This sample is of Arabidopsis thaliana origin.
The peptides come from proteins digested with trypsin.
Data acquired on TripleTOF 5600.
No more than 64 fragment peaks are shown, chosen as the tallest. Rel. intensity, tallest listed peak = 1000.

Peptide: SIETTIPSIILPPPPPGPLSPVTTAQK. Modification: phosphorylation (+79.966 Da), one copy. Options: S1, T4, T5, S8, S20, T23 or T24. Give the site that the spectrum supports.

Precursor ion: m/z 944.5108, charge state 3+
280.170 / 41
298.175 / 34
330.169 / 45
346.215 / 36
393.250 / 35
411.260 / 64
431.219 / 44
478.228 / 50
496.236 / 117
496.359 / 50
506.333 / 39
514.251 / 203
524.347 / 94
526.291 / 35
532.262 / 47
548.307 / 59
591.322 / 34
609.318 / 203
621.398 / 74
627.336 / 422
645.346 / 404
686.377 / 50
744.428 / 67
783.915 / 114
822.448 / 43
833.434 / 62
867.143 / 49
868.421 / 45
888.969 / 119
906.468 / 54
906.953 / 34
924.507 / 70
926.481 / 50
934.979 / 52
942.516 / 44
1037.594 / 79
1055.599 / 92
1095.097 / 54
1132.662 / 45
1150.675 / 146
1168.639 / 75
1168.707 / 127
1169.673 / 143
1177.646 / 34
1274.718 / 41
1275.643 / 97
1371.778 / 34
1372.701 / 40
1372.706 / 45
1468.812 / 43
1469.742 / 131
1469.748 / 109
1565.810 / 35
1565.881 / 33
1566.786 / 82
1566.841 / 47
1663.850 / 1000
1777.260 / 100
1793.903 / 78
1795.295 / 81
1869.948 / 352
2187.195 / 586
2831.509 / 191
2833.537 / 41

The site of modification is S20; the peptide is SIETTIPSIILPPPPPGPLS(+79.97)PVTTAQK. The ions y(5) at 548.307 and y(7) at 744.428 fit S20 and not T23. Take y(5) at 548.307 and y(7) at 744.428: this evidence fits S20 and not T24. It is S20, and not S8, that fits y(17)++ at 888.969, y(14) at 1469.742 and y(16) at 1663.850.

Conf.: 0.99
Fragment assignments: 298.18: internal-IPS, 330.17: b(3), 346.22: y(3), 411.26: internal-IPSI, 431.22: b(4), 514.25: b(5)-H2O, 524.35: internal-PSIIL, 532.26: b(5), 548.31: y(5), 621.40: internal-PSIILP, 627.34: b(6)-H2O, 645.35: b(6), 686.38: y(14)-H3PO4++, 744.43: y(7), 783.92: y(15)++, 888.97: y(17)++, 924.51: b(9)-H2O, 942.52: b(9), 1037.59: b(10)-H2O, 1055.60: b(10), 1150.68: b(11)-H2O, 1177.65: y(12)-H3PO4, 1274.72: y(13)-H3PO4, 1275.64: y(12), 1371.78: y(14)-H3PO4, 1372.70: y(13), 1468.81: y(15)-H3PO4, 1469.74: y(14), 1565.88: y(16)-H3PO4, 1566.79: y(15), 1663.85: y(16), 2187.20: y(21)